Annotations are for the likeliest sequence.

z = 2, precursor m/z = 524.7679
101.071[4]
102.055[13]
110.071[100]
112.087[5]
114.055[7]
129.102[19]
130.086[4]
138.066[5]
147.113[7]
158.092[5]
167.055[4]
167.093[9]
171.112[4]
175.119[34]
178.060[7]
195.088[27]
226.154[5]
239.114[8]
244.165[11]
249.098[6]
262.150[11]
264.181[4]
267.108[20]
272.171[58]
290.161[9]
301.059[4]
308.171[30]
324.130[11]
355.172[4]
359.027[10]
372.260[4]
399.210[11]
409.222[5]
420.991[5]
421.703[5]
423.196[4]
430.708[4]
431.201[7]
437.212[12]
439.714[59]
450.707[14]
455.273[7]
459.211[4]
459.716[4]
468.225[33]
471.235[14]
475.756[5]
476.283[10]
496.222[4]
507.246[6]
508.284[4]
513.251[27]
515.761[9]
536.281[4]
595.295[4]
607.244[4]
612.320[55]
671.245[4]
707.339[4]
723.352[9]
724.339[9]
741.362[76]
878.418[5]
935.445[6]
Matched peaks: imm(E) = 102.06; imm(H) = 110.07; imm(R-17) = 112.09; y1-17 = 158.09; int(GH-28) = 167.09; b2 = 171.11; y1 = 175.12; int(GH) = 195.09; int(HE-28) = 239.11; int(HE-18) = 249.10; y2 = 262.15; int(HE) = 267.11; b3-18 = 290.16; b3 = 308.17; int(GHE) = 324.13; y3 = 399.21; int(GHEV) = 423.20; y7-18^2 = 430.71; y7-17^2 = 431.20; b4 = 437.21; y7^2 = 439.71; y8-17^2 = 459.72; y8^2 = 468.23; y4-17 = 496.22; a5 = 508.28; y4 = 513.25; precursor-18^2 = 515.76; b5 = 536.28; y5-17 = 595.30; y5 = 612.32; y6-18 = 723.35; y6-17 = 724.34; y6 = 741.36; y7 = 878.42; y8 = 935.45
ID: LGHEVNHSR [confident]
PTMs: none
Elemental formula: C43H69N17O14
Monoisotopic mass: 1047.5210 Da
Error: +0.2 ppm
Explained intensity: 72%
Bonds covered: 8 of 8
Protein: Breast cancer type 1 susceptibility protein (BRCA1, P38398)
Protein positions: 833-841
Organism: Homo sapiens
Measured neutral mass: 1047.521 Da

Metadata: The sample was taken from Homo sapiens. Conditions of this sample: run type: fraction series; strain: MHCC97H; material: cells; health: hepatocellular carcinoma; method: Q Exactive, data-dependent LC-MS/MS. Which fragmentation method? HCD.